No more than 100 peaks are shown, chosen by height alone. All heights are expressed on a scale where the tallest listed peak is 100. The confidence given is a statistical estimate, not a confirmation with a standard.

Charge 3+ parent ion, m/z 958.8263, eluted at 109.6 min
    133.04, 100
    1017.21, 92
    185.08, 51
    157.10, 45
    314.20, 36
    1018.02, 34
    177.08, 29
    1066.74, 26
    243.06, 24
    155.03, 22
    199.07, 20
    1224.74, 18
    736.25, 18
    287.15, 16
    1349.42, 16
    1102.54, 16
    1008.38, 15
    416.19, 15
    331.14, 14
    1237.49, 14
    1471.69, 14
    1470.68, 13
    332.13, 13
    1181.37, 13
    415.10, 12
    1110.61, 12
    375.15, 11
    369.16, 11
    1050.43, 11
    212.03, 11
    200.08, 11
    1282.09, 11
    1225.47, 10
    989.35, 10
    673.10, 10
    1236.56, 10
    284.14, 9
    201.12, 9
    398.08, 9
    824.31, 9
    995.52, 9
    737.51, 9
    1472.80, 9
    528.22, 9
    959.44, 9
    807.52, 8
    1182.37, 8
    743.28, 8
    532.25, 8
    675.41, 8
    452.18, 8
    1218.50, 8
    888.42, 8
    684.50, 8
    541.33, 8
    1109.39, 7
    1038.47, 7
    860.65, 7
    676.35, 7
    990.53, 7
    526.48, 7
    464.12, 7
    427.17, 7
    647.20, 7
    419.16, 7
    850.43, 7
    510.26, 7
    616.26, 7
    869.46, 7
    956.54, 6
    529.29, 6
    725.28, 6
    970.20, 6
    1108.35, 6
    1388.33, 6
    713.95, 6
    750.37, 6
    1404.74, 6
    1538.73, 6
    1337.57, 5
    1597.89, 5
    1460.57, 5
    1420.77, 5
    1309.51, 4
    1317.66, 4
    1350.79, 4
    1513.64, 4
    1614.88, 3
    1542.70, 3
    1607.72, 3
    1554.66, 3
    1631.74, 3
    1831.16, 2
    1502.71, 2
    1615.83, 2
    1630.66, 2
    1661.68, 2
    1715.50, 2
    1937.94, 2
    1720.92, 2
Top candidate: ALELSGTAVPSELEQLWNEFKEQQK
Confidence in the match: 0.99
Runners-up: -
PTMs: none
Elemental formula: C128H200N32O43
Theoretical neutral mass: 2873.4447 Da
Precursor mass error: +4.3 ppm
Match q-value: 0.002
Residues whose order the peaks leave open: A1-L2, G6-T7, P10-E12, L13-Q15, E22-K25
Ions assigned: 532.25 y4; 807.52 y6; 1050.43 y8; 1236.56 y9; 1349.42 y10; 675.41 y10++; 860.65 y13++; 1017.21 y16++; 1066.74 y17++; 1102.54 y18++; 1181.37 y20++; 1224.74 y21++; 185.08 b2; 314.20 b3; 427.17 b4; 743.28 b8; 970.20 b18++; 1108.35 b20++; 1218.50 y9-H2O; 725.28 b8-H2O; 824.31 b9-H2O; 157.10 a2

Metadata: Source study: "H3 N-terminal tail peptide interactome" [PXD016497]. Sample from Xenopus laevis. Experimental condition: material: egg extract; extract: biotinylated H3.3 N-terminal tail peptide pull-down, streptavidin beads. Digest: trypsin. MS instrument: Orbitrap Fusion | fragmentation: HCD. Fragment m/z values are accurate only to about 0.5.